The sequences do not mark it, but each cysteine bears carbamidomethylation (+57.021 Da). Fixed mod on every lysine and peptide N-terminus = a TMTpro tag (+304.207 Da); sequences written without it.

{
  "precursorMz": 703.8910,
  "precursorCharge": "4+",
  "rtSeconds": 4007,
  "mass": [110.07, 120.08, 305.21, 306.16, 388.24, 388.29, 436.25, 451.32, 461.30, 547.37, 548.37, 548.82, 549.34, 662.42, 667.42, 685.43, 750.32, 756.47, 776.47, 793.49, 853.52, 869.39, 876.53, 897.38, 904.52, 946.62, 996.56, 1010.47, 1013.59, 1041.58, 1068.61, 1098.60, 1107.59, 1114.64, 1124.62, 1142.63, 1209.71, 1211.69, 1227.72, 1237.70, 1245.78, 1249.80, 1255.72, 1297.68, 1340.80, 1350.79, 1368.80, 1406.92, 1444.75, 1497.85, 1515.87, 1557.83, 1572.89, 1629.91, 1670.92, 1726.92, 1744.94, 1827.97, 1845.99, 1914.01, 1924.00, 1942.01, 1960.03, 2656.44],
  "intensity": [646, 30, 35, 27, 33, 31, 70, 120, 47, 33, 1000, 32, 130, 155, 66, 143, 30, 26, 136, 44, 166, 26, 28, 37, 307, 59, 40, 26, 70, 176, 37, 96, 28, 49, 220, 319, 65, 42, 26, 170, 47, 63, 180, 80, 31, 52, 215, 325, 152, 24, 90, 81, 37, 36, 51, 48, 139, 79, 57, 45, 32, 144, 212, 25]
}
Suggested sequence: MLINQHTLLFGGDTNPAHPK
Chance of being right: 99%
Modifications: only the fixed ones
Elemental formula: C114[13C]14H204N30[15N]4O34S
Error: -0.1 ppm
Explained intensity: 83%
Bonds covered: 19 of 19
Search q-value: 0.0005
Source protein: Protein-serine/threonine kinase (Pdk3, A6IPZ9)
Protein positions: 163-182
Observed mass: 2811.535 Da
Residues whose order the peaks leave open: none
Marked peaks:
451.32 y1
548.37 y2
685.43 y3
756.47 y4
853.52 y5
1068.61 y7
1297.68 y10
1444.75 y11
1557.83 y12
1670.92 y13
436.25 b1
549.34 b2
662.42 b3
776.47 b4
904.52 b5
1041.58 b6
1142.63 b7
1255.72 b8
1368.80 b9
1515.87 b10
1572.89 b11
1629.91 b12
1744.94 b13
1845.99 b14
1960.03 b15
667.42 y3-H2O
1124.62 b7-H2O
1237.70 b8-H2O
1350.79 b9-H2O
1497.85 b10-H2O
1726.92 b13-H2O
1827.97 b14-H2O
1942.01 b15-H2O
876.53 a5
1013.59 a6
1114.64 a7
1227.72 a8
1340.80 a9
306.16 internal PAH
110.07 immonium H
120.08 immonium F
305.21 intact tag

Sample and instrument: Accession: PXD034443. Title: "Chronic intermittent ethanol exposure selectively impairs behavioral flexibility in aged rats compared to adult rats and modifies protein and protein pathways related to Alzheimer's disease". The sample analysed here came from Rattus norvegicus. The sample: material: hippocampus; time: aged (70 weeks old at start); tmt mix: ethanol gavage and water gavage rats; fraction: 5. The digestion used trypsin. Instrument: Q Exactive HF.